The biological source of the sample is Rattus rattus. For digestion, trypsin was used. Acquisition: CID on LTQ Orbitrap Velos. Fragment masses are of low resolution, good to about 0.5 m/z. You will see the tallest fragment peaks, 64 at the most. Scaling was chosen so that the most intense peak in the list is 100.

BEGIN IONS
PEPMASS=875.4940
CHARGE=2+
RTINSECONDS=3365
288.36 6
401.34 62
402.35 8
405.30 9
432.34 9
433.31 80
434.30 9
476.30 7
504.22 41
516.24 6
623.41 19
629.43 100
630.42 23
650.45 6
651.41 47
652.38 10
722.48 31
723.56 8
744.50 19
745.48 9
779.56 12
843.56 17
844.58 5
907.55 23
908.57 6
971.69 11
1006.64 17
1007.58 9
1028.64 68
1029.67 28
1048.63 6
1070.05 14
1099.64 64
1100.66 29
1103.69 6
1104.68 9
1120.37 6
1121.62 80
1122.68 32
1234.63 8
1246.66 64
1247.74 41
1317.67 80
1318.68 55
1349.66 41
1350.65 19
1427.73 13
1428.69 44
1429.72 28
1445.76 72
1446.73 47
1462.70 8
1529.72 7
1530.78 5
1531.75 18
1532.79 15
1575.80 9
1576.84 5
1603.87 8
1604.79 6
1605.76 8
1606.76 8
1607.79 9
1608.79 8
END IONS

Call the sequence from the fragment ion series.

Converting the precursor at m/z 875.4940 (2+) to neutral mass gives 1748.973 Da.

y ions, from the C-terminus, starting at water plus a proton (19.018):
y2 288.36: +269.34 = possibly L/I + R
y3 401.34: +112.98 = L/I
y4 516.24: +114.90 = D
y5 629.43: +113.19 = L/I
y6 744.50: +115.07 = D
y7 843.56: +99.06 = V
y8 971.69: +128.13 = Q
y9 1028.64: +56.95 = G
y10 1099.64: +71.00 = A
y11 1246.66: +147.02 = F
y12 1317.67: +71.01 = A
End of the y ladder to MH+: 432.31 = Q with the terminal +304.21

b ladder from the N-terminus, baseline proton = 1.007:
b1 433.31: +432.30 = Q with the terminal +304.21
b2 504.22: +70.91 = A
b3 651.41: +147.19 = F
b4 722.48: +71.07 = A
b5 779.56: +57.08 = G
b6 907.55: +127.99 = Q
b7 1006.64: +99.09 = V
b8 1121.62: +114.98 = D
b9 1234.63: +113.01 = L/I
b10 1349.66: +115.03 = D
b11 1462.70: +113.04 = L/I
b12 1575.80: +113.10 = L/I
What remains between the final b ion and the whole peptide (MH+, less water)? 156.17 = R

The peptide that matches is (itraq8)-QAFAGQVDLDLLR, with a calculated mass of 1748.973 Da. Note that the steps do not separate L from I.

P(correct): 0.99
Interpreted peaks:
288.36 y2
401.34 y3
516.24 y4
629.43 y5
744.50 y6
843.56 y7
971.69 y8
1028.64 y9
1099.64 y10
1246.66 y11
1317.67 y12
433.31 b1
504.22 b2
651.41 b3
722.48 b4
779.56 b5
907.55 b6
1006.64 b7
1121.62 b8
1234.63 b9
1349.66 b10
1462.70 b11
1575.80 b12
650.45 y12-H2O^2
1103.69 b8-H2O
1104.68 b8-NH3
1445.76 b11-NH3
405.30 a1
476.30 a2
623.41 a3
402.35 y3+i
434.30 b1+i
630.42 y5+i
652.38 b3+i
723.56 b4+i
745.48 y6+i
844.58 y7+i
908.57 b6+i
1007.58 b7+i
1029.67 y9+i
1100.66 y10+i
1122.68 b8+i
1247.74 y11+i
1318.68 y12+i
1350.65 b10+i
1446.73 b11-NH3+i
1576.84 b12+i